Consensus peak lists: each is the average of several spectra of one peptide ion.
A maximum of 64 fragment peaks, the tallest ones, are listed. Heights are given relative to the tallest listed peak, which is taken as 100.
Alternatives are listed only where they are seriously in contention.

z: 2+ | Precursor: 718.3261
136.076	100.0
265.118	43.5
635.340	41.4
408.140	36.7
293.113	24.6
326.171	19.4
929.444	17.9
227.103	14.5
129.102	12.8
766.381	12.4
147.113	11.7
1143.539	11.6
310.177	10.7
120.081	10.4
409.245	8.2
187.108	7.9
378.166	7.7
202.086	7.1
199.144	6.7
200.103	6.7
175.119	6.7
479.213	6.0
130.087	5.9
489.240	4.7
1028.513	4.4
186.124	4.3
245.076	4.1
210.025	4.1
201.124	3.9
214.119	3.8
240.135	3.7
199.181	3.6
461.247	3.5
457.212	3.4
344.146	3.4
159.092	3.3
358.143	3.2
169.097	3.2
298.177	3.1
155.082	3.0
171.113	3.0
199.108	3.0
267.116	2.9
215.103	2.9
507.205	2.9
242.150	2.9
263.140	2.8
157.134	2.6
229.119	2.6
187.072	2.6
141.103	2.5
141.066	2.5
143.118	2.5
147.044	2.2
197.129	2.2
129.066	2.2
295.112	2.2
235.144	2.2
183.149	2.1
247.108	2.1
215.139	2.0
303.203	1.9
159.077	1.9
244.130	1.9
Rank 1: YEDVYMPEVYK 0.99
Modifications: none | Theoretical neutral mass: 1434.6377 Da | Share of listed intensity explained: 80%
Annotated peaks: y1-H2O = 129.102; y1-NH3 = 130.087; immonium Y = 136.076; y1 = 147.113; internal DV-CO = 187.108; internal PE-CO = 199.108; internal EV-CO = 201.124; internal DV = 215.103; internal PE = 227.103; internal EV = 229.119; internal VY-CO = 235.144; internal ED = 245.076; internal VY = 263.140; a2 = 265.118; internal YM-CO = 267.116; b2 = 293.113; internal YM = 295.112; y2 = 310.177; internal PEV = 326.171; internal EDV = 344.146; internal MPE = 358.143; internal DVY = 378.166; b3 = 408.140; y3 = 409.245; internal MPEV = 457.212; a4 = 479.213; internal PEVY = 489.240; b4 = 507.205; y5 = 635.340; y6 = 766.381; y7 = 929.444; y8 = 1028.513; y9 = 1143.539

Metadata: Sample from Escherichia coli. Precursor fragmentation: HCD.